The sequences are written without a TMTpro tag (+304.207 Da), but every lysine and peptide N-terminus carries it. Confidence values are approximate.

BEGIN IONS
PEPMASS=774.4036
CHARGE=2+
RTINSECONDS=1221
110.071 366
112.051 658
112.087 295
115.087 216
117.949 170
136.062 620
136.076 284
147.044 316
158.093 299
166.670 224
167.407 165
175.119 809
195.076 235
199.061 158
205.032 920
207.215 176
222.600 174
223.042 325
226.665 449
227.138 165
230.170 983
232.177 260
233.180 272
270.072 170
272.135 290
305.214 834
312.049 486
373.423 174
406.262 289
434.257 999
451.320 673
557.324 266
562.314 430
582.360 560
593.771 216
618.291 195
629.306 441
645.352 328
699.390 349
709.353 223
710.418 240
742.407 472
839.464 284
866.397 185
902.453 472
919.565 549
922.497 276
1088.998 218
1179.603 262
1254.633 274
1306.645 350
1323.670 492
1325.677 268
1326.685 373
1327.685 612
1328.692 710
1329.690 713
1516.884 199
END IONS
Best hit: EQM[Oxidation]EQMK
Confidence: very high
PTMs: oxidation on M3
Chemical formula: C52[13C]14H112N12[15N]4O21S2
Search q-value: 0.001
Protein: Protein FAM50A (FAM50A, Q14320)
Residues: 26-32
Taxon: Homo sapiens
Stretches of unproven order: none
Explained peaks: 451.320 y1; 582.360 y2; 710.418 y3; 839.464 y4; 434.257 b1; 562.314 b2; 709.353 b3; 922.497 y5-CH4SO; 645.352 b3-CH4SO; 902.453 b5-CH4SO; 406.262 a1; 742.407 prec-CH4SO 2+; 305.214 tag ion

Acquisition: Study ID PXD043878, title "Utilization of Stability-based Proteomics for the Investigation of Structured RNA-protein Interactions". The sample was taken from Homo sapiens. Recorded for this sample: strain: LNCaP; material: nuclear lysate. Proteins were subjected to digestion with trypsin. Instrument used: Orbitrap Exploris 480. Fragmentation used: HCD.